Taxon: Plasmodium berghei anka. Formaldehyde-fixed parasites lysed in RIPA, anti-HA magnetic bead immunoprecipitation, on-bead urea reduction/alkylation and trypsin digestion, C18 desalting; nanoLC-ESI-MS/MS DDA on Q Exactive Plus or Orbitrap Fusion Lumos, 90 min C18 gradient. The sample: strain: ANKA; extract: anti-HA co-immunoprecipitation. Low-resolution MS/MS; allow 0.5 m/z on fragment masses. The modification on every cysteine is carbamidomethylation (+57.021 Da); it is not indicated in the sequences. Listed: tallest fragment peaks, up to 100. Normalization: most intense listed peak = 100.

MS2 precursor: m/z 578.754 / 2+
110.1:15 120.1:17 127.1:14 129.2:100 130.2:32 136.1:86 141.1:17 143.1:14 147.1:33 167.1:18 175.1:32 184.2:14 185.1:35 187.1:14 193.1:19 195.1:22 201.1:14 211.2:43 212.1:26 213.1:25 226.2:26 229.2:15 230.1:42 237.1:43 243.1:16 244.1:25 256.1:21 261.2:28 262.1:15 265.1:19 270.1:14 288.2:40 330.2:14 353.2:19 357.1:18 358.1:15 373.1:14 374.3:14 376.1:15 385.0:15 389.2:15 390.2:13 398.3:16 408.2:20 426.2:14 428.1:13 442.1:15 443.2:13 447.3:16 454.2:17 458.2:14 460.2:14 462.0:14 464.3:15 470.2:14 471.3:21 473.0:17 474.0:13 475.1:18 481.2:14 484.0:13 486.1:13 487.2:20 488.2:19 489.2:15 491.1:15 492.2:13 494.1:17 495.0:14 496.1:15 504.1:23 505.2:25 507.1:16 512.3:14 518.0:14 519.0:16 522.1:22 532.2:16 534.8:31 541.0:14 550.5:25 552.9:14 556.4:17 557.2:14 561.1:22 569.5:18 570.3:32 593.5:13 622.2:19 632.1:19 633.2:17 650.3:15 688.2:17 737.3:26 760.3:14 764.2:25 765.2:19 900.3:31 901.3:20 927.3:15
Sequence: N[+0.9840]NYNQNFNK, 70% / NN[+0.9840]YNQNFNK, 25%
Too few site-determining ions to place the modification firmly.
Assignments (first sequence): 120.1 imm. F, 129.2 y1-18, 136.1 imm. Y, 147.1 y1, 230.1 b2, 243.1 y2-18, 244.1 y2-17, 261.2 y2, 376.1 b3-17, 408.2 y3, 507.1 b4, 650.3 y5